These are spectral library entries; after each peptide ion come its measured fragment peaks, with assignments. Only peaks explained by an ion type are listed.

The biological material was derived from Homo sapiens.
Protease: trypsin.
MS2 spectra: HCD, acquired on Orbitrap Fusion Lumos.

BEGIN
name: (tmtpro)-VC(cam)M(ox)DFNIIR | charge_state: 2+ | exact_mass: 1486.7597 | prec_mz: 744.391
mass	Abundance	label
120.0805	15	immonium F
175.1186	39	y1
271.1761	7	y2-NH3
305.2139	25	cleaved tag
376.2872	16	a1
401.2864	5	y3
404.2820	30	b1
498.3020	8	y4-NH3
515.3291	6	y4
564.3123	8	b2
662.3966	87	y5
712.3862	100	precursor-CH4SO++
762.3759	22	b4-CH4SO
777.4233	10	y6
826.3738	6	b4
860.4576	5	y7-CH4SO
909.4449	6	b5-CH4SO
1020.4889	22	y8-CH4SO
1023.4855	16	b6-CH4SO
1087.4824	6	b6
1136.5675	6	b7-CH4SO
END
Estimated confidence: 0.90

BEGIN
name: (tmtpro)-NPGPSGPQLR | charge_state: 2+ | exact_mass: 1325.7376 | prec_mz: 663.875
mass	Abundance	label
158.0915	2	y1-NH3
175.1181	13	y1
226.1175	3	int(PQ)
271.1751	4	y2-NH3
283.1393	2	int(GPQ)
305.2131	5	cleaved tag
339.2013	2	int(PQL)
377.7123	2	y7++
391.2613	13	a1
396.1865	2	int(PGPSG)
419.2561	55	b1
454.7498	2	y9++
496.2856	7	y4-NH3
513.3126	5	y4
553.3071	4	y5-NH3
570.3344	8	y5
573.3301	12	b3
654.8670	2	precursor-H2O++
655.3607	9	precursor-NH3++
657.3632	2	y6
737.3914	4	y7-NH3
754.4180	9	y7
757.4139	6	b5
794.4120	3	y8-NH3
811.4385	9	y8
814.4355	11	b6
890.4810	2	y9-H2O
891.4648	24	y9-NH3
908.4918	100	y9
1039.5446	4	b8
END
Estimated confidence: 0.99

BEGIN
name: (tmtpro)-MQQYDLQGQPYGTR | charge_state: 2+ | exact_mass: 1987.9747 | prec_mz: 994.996
mass	Abundance	label
175.1185	23	y1
233.1277	11	int(PY-CO)
261.1220	8	int(PY)
305.2138	20	cleaved tag
318.1437	8	int(PYG)
408.2597	11	a1
436.2535	23	b1
564.3135	12	b2
576.2764	21	y5-NH3
593.3016	36	y5
664.3746	8	a3
692.3701	9	b3
704.3330	9	y6-NH3
778.3826	17	y7
970.4584	26	b5
1019.5220	100	y9
1083.5479	8	b6
1134.5458	14	y10
1297.6106	11	y11
1425.6724	14	y12
1553.7189	10	y13
END
Estimated confidence: 0.99